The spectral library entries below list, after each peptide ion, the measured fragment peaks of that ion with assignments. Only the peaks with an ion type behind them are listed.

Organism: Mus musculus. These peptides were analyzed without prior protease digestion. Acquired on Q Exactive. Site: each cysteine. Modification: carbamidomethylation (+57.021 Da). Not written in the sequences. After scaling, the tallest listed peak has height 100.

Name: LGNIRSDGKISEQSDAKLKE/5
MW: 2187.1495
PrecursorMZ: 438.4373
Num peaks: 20
102.055 18 E immonium
130.050 10 y1-H2O
148.060 22 y1
171.113 8 b2
186.124 12 internal-GK
200.139 9 internal-AK
217.082 8 internal-SE
242.186 12 internal-KI
276.155 12 y2
389.240 17 y3
588.368 68 y5
703.401 9 y6
790.430 13 y7
918.489 11 y8
1009.528 11 y18^2
1134.559 33 y10
1247.643 22 y11
1432.758 31 y13
1904.003 9 y17
2075.071 100 y19
Estimated confidence: 99%

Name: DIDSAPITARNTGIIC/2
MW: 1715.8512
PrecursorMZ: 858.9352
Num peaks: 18
133.043 9 C(cam) immonium
169.096 5 internal-AP
179.048 39 y1
201.122 27 a2
229.117 22 b2
292.131 36 y2
344.144 12 b3
413.164 13 b4-H2O
431.175 6 b4
484.201 12 b5-H2O
502.213 5 b5
833.425 6 y7
904.464 9 y8
1005.509 16 y9
1215.646 100 y11
1312.640 11 b13
1397.735 11 a14
1425.729 18 b14
Estimated confidence: 99%

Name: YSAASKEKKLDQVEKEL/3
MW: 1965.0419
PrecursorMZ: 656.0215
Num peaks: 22
102.055 3 E immonium
132.102 3 y1
136.076 27 Y immonium
223.108 11 a2
233.092 6 b2-H2O
243.134 8 y2-H2O
251.103 6 b2
304.129 6 b3-H2O
389.240 4 y3
1106.625 3 b10
1221.648 6 b11
1448.770 5 b13
1573.887 8 y13
1577.817 8 b14
1644.931 7 y14
1697.935 3 y15-H2O
1705.910 9 b15
1715.955 24 y15
1802.980 25 y16
1816.938 12 b16-H2O
1834.958 14 b16
1966.046 100 parent
Estimated confidence: 99%

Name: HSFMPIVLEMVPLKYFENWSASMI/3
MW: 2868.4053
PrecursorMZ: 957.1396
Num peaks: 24
104.053 53 M immonium
110.072 24 H immonium
120.081 67 F immonium
136.076 22 Y immonium
159.077 8 internal-SA
159.092 70 W immonium
191.085 17 internal-SM-CO
219.079 22 internal-SM
225.099 14 b2
243.133 19 internal-LE
263.142 29 y2
372.165 11 b3
503.206 24 b4
713.342 26 b6
778.411 13 internal-PLKYFE
812.408 85 b7
925.498 60 b8
1054.538 100 b9
1185.586 43 b10
1284.645 49 b11
1933.000 8 b16
2062.058 18 b17
2176.104 31 b18
2362.164 12 b19
Estimated confidence: 99%